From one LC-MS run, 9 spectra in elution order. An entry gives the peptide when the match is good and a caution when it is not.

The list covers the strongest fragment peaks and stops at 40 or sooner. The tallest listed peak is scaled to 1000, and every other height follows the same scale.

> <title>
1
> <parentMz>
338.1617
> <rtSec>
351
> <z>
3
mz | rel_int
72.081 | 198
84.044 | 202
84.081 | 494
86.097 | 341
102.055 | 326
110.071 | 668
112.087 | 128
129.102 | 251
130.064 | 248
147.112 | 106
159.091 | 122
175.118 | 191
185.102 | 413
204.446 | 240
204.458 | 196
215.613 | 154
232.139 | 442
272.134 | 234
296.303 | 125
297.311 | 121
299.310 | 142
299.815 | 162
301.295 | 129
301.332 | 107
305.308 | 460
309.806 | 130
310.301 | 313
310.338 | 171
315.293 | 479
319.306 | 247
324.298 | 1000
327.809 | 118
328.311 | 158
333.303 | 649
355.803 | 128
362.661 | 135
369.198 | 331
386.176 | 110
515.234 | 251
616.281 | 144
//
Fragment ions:
y1 +R	175.118
y2 +G	232.139
y3 +H	369.198
y3 2+	185.102
b2 +RD	272.134
b4 +WG	515.234
y6-NH3 2+	362.661
immonium E-H2O	84.044
immonium E	102.055
immonium H	110.071
immonium R-NH3	112.087
immonium W	159.091
Suggested sequence: RDWGEHGR
Probability: 0.99
Formula: C42H61N17O13; Calculated monoisotopic mass: 1011.4635 Da; Cleavages seen: 5 of 7; Species: Mus musculus

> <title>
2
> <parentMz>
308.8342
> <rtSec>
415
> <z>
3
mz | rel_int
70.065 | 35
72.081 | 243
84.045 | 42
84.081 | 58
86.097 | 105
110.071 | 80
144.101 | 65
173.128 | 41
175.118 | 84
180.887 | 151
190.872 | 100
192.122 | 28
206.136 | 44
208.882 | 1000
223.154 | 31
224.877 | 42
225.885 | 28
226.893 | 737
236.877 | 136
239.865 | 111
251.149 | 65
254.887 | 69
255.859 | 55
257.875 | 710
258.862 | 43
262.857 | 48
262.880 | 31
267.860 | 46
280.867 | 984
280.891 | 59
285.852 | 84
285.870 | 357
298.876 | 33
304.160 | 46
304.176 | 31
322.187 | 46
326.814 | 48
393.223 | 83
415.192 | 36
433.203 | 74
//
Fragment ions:
y1 +R	175.118
y2 +E	304.160
y3 +E	433.203
b2 +HL	251.149
b3 +A	322.187
b4 +A	393.223
y3-H2O	415.192
b3-H2O	304.176
a2	223.154
immonium V	72.081
immonium E-H2O	84.045
immonium L/I	86.097
immonium H	110.071
Suggested sequence: HLAAVEER
Probability: 0.98
Formula: C39H65N13O13; Calculated monoisotopic mass: 923.4825 Da; Cleavages seen: 6 of 7

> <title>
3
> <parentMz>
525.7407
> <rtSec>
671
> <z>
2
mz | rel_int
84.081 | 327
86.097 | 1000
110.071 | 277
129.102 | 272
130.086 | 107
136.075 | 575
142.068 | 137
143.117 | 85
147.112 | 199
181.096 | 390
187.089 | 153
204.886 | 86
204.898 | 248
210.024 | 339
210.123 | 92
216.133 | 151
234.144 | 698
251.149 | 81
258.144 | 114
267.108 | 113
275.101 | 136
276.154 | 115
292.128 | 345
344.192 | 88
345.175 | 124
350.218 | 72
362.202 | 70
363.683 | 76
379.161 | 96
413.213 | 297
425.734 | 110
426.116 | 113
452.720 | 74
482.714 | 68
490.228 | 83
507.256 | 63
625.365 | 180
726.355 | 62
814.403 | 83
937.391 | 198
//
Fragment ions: -
Suggested sequence: unidentified

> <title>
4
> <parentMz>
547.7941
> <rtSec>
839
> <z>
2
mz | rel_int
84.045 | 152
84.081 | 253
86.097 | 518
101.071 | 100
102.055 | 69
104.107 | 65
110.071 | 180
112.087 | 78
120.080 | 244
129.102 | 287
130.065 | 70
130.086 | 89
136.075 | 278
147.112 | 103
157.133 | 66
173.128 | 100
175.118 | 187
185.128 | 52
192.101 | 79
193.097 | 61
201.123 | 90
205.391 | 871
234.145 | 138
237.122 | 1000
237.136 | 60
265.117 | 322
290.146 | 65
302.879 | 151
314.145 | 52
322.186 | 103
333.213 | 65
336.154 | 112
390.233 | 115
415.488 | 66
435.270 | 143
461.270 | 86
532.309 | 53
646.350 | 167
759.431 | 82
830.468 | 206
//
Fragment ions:
y1 +K	147.112
y2 +S	234.145
y3 +V	333.213
y4 +G	390.233
y5 +A	461.270
y6 +A	532.309
y7 +N	646.350
y8 +L	759.431
y9 +A	830.468
b2 +TY	265.117
b3 +A	336.154
y1-H2O	129.102
y1-NH3	130.086
a2	237.122
internal-AL-CO	157.133
internal-AL	185.128
internal-NAAG	314.145
immonium K-NH3	84.081
immonium L/I	86.097
immonium Y	136.075
Suggested sequence: TYALNAAGVSK
Probability: 0.99
Formula: C48H79N13O16; Calculated monoisotopic mass: 1093.5768 Da; Cleavages seen: 9 of 10; Species: Mus musculus

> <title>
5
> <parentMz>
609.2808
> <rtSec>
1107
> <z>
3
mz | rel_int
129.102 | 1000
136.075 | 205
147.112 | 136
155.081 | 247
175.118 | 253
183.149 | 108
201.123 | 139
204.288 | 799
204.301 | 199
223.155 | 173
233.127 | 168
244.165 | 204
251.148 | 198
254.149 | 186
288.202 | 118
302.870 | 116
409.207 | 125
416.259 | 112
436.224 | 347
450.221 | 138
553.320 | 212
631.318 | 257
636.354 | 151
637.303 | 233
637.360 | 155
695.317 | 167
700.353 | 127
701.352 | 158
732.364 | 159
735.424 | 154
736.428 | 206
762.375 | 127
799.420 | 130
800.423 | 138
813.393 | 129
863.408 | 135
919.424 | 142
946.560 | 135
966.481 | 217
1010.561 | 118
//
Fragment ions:
y1 +R	175.118
y5	695.317
b6	762.375
b7 2+ +H	450.221
y5-CH4SO	631.318
y6-CH4SO	732.364
y7-CH4SO	863.408
Suggested sequence: FDRLETHMTPEM(ox)FR
Probability: 0.85
Formula: C79H120N22O24S2; Calculated monoisotopic mass: 1824.8287 Da; Cleavages seen: 4 of 13; Species: Mus musculus
Another precursor seems to contribute: KAPGVMDNPLVM(ox)HQLR, 3+, precursor 607.99. Ions: y2 288.202, y3 416.259, y4 553.320, y5 700.353, y6 799.420, b8 813.393

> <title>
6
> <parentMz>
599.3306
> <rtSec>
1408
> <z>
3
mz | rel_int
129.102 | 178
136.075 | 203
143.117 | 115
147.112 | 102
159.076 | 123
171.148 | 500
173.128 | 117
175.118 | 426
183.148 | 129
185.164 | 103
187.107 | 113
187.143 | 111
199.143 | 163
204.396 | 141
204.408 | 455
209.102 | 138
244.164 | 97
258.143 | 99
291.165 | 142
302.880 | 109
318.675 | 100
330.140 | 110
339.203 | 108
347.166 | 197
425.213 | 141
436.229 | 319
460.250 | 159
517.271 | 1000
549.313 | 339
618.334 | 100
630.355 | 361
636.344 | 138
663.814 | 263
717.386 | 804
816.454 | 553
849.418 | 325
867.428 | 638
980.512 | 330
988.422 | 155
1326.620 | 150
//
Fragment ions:
y1 +R	175.118
y3 +GD	347.166
y4 +I	460.250
y5 +G	517.271
y6 +L	630.355
y7 +S	717.386
y8 +V	816.454
b2 +HA	209.102
b4 +QV	436.229
b5 +I	549.313
b6 +S	636.344
b6 2+	318.675
b9 +SSG	867.428
b10 +I	980.512
y3-NH3	330.140
b6-H2O	618.334
b9-H2O	849.418
b9-H2O 2+	425.213
internal-VS	187.107
internal-SGI	258.143
Suggested sequence: HAQVISSSGIVSLGIGDR
Probability: 0.90
Formula: C76H130N24O26; Calculated monoisotopic mass: 1794.9588 Da; Cleavages seen: 12 of 17; Species: Mus musculus

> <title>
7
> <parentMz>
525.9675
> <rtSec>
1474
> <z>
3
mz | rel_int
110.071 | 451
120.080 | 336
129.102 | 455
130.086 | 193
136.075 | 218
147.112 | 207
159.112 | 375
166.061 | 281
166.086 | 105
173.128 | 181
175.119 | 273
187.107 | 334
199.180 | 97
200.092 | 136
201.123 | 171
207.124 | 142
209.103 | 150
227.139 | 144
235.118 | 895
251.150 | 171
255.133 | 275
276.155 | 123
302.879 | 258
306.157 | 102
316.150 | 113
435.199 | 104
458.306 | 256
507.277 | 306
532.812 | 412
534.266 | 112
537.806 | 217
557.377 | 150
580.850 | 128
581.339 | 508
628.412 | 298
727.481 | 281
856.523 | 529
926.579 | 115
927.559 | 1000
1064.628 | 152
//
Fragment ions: -
Suggested sequence: not identified
Some peaks fit a peptide that may have been co-isolated: VSLDPHAQVAVGILR, 3+, precursor 525.64. Ions: y1 175.119, b2 187.107, y4 458.306, y5 557.377, y6 628.412, y7 727.481, y9 926.579

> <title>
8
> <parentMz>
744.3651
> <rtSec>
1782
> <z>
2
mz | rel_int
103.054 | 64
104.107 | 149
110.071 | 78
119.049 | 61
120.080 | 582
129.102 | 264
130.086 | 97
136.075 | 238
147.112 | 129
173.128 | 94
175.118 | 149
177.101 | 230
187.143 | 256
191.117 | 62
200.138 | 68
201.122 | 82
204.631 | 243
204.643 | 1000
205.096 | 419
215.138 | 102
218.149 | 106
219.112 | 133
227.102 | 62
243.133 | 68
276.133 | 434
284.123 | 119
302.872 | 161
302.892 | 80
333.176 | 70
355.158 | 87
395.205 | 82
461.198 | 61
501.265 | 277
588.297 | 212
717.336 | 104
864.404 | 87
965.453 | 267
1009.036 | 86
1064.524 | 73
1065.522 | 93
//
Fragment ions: -
Suggested sequence: unidentified

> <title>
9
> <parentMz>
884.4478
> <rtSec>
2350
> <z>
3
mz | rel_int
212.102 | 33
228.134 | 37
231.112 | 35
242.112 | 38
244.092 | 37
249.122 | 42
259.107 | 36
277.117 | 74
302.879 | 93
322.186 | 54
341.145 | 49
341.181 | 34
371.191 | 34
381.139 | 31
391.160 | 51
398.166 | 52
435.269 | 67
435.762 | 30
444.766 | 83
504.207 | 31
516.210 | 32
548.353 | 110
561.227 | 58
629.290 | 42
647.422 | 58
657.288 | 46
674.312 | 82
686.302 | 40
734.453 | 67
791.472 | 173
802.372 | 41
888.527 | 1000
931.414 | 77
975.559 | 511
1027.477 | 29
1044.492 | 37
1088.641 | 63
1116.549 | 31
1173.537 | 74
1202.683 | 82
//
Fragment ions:
y2 +FR	322.186
y3 +I	435.269
y4 +I	548.353
y5 +V	647.422
y6 +S	734.453
y7 +G	791.472
y8 +P	888.527
y8 2+	444.766
y9 +S	975.559
y10 +L	1088.641
y11 +N	1202.683
b4	398.166
b5 +Y	561.227
b6 +I	674.312
b7 +Q	802.372
b8 +E	931.414
b9 +I	1044.492
b10 +E	1173.537
y8-H2O 2+	435.762
b4-NH3	381.139
b6-NH3	657.288
b9-NH3	1027.477
internal-PN	212.102
internal-NL	228.134
internal-SPG	242.112
internal-NE	244.092
internal-EF-CO	249.122
internal-EF-H2O	259.107
internal-EF	277.117
internal-PNE	341.145
internal-PGSV	341.181
internal-IQE	371.191
internal-FEN	391.160
internal-PNEY	504.207
Suggested sequence: GPNEYIQEIEFENLSPGSVIIFR
Probability: 0.99
Formula: C121H183N29O38; Calculated monoisotopic mass: 2650.3279 Da; Cleavages seen: 17 of 22; Species: Mus musculus

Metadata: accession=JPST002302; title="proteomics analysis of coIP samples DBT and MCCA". The origin of the sample is Mus musculus. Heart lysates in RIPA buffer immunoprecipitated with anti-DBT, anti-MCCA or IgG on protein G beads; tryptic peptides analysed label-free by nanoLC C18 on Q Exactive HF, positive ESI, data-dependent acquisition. Digestion: trypsin. Precursors were fragmented using HCD.